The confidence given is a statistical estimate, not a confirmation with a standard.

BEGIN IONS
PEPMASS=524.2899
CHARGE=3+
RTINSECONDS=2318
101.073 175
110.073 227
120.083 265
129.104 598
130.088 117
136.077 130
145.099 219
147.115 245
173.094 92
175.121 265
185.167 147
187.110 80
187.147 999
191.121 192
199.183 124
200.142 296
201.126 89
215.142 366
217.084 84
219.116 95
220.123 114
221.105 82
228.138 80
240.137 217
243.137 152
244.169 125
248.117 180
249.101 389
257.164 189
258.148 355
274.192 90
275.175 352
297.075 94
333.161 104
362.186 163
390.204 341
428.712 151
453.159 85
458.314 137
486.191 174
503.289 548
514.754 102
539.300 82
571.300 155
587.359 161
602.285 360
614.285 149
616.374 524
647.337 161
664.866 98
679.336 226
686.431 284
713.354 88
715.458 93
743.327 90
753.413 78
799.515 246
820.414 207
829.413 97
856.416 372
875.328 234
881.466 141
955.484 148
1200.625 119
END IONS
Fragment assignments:
147.12,y1 +K
275.18,y2 +Q
390.20,y3 +D
503.29,y4 +I
616.37,y5 +L
1200.63,y11
664.87,y12^2 +K
243.14,b2 +IE
856.42,b8
428.71,b8^2
955.48,b9 +V
129.10,y1-H2O
130.09,y1-NH3
257.16,y2-H2O
258.15,y2-NH3
215.14,a2
486.19,internal PDTGD
101.07,immonium Q
Likeliest peptide: IEKPDTGDVLIDQK
P(correct): 0.99
Calculated mass: 1569.8250 Da; Mass error: +14.5 ppm; Matched intensity: 38%; Precursor neutral mass: 1569.848 Da; Residues the ladder does not order: I1-E2, P4-D8

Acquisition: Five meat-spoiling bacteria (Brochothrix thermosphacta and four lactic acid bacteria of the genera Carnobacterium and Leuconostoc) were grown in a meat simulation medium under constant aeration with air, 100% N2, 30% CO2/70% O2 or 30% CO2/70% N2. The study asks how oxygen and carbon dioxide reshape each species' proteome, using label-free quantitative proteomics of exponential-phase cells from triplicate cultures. Experimental condition: material: bacterial cells; medium: meat simulation medium; time: exponential growth phase. Enzyme used for proteolysis: trypsin. Data were collected with HCD fragmentation on Q Exactive HF-X.